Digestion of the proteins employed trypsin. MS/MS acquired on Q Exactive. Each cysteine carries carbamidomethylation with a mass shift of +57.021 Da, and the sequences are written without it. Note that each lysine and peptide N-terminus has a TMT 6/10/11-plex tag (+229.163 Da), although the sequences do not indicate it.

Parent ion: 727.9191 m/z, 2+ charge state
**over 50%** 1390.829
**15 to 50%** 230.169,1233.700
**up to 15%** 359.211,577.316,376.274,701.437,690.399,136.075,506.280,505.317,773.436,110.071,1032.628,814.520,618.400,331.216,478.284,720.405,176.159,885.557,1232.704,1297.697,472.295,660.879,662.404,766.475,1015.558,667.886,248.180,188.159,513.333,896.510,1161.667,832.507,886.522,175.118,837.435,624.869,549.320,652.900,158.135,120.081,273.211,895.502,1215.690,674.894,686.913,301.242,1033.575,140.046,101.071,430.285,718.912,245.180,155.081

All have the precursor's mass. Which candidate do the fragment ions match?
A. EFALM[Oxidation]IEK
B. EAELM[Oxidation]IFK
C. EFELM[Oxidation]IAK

Answer: A, EFALM[Oxidation]IEK. Matched b and y ions by option: 8 for A, 2 for B and 3 for C.

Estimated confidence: 99%
Ions assigned:
230.169,whole tag
359.211,b1
577.316,b3
376.274,y1
701.437,y4-CH4SO
690.399,b4
506.280,b2
505.317,y2
773.436,b5-CH4SO
1032.628,y7-CH4SO
814.520,y5-CH4SO
618.400,y3
331.216,a1
478.284,a2
885.557,y6-CH4SO
662.404,a4
1015.558,b7-CH4SO
886.522,b6-CH4SO
837.435,b5
549.320,a3
120.081,imm(F)
718.912,p-H2O(2+)